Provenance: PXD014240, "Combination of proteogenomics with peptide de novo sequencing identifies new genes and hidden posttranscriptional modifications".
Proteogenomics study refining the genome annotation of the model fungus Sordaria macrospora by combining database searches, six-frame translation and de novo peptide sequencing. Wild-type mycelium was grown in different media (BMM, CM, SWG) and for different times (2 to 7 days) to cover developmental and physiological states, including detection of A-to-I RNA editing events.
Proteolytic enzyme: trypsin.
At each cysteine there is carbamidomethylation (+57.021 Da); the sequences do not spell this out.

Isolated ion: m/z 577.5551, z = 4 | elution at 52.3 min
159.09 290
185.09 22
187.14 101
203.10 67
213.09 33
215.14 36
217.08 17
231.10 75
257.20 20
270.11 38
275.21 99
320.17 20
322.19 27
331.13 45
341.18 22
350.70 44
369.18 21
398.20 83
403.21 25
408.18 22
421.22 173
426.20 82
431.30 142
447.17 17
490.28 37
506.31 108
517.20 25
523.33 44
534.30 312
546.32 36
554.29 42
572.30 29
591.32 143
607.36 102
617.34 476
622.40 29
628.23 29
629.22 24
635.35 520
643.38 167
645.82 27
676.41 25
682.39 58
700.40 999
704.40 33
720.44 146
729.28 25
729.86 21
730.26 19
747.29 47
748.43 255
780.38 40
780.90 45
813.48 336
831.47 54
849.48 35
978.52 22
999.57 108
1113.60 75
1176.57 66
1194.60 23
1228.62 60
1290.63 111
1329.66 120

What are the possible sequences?
RYTLTLTETDNWIGPDGVKK
ID confidence: confident, 99%
Alternatives: -

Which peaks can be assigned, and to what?
159.09 = W immonium | 185.09 = PD-CO internal | 187.14 = TL-CO internal | 203.10 = TE-CO internal | 213.09 = PD internal | 215.14 = TL internal | 217.08 = TD internal | 231.10 = TE internal | 257.20 = y2-H2O | 270.11 = GPD internal | 275.21 = y2 | 320.17 = b2 | 322.19 = y6++ | 331.13 = TDN internal | 350.70 = y7++ | 369.18 = PDGV internal | 403.21 = b3-H2O | 421.22 = b3 | 431.30 = y4 | 447.17 = TETD internal | 506.31 = a4 | 517.20 = TDNW internal | 534.30 = b4 | 546.32 = y5 | 607.36 = a5 | 617.34 = b5-H2O | 635.35 = b5 | 643.38 = y6 | 645.82 = b11-H2O++ | 682.39 = y7-H2O | 700.40 = y7 | 720.44 = a6 | 729.86 = y13++ | 748.43 = b6 | 780.38 = y14++ | 813.48 = y8 | 831.47 = b7-H2O | 849.48 = b7 | 978.52 = b8 | 999.57 = y9 | 1113.60 = y10 | 1194.60 = b10 | 1290.63 = b11-H2O

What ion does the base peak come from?
What appears at m/z 700.40 is y7, namely the last 7 residues (GPDGVKK), charge 1+.